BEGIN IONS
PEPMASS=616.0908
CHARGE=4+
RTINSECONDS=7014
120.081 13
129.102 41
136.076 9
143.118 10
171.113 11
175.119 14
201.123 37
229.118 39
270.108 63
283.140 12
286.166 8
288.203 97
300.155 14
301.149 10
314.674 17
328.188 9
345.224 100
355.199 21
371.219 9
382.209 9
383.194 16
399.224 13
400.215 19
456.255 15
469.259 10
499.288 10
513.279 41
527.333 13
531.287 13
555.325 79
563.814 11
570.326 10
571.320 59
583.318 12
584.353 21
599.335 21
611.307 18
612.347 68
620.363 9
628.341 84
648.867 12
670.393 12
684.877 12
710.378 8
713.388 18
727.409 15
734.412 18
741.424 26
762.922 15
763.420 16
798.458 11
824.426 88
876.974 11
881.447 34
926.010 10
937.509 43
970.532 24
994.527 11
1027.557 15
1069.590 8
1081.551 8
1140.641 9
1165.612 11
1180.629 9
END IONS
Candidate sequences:
1) ARDIVPGDIVEVAVGDKVPAD[Carbamidomethyl]IR [35%]
2) ARDIVPGDIVEVAVGDKVPAD[Carbamidomethyl]LR [35%]
Precursor neutral mass: 2460.334 Da
Labelled peaks under the best match: internal VA-CO 143.118 | internal VA 171.113 | y1 175.119 | internal DI-CO 201.123 | internal DI 229.118 | internal PGD 270.108 | y2 288.203 | internal EVA 300.155 | internal GDK 301.149 | y5 2+ 314.674 | internal DIV 328.188 | b7 2+ 355.199 | internal PGDI 383.194 | internal VEVA 399.224 | b4 456.255 | b9 2+ 469.259 | y4-H2O 513.279 | a5 527.333 | y4 531.287 | b5 555.325 | y10 2+ 563.814 | b11 2+ 583.318 | y11 2+ 599.335 | internal PGDIVE 611.307 | y5 628.341 | y12 2+ 648.867 | y6-NH3 710.378 | y13 2+ 713.388 | y6 727.409 | y14 2+ 762.922 | y14 2+ iso1 763.420 | b8 824.426 | y16 2+ 876.974 | b9 937.509 | y8 970.532 | y9 1027.557 | b11 1165.612 | y11-NH3 1180.629

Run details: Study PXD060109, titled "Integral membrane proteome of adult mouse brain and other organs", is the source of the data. The sample analysed here came from Mus musculus. The sample: genotype: wild type; material: skeletal muscle; extract: integral membrane fraction (carbonate-extracted); time: adult. Enzymatic digestion was performed using trypsin.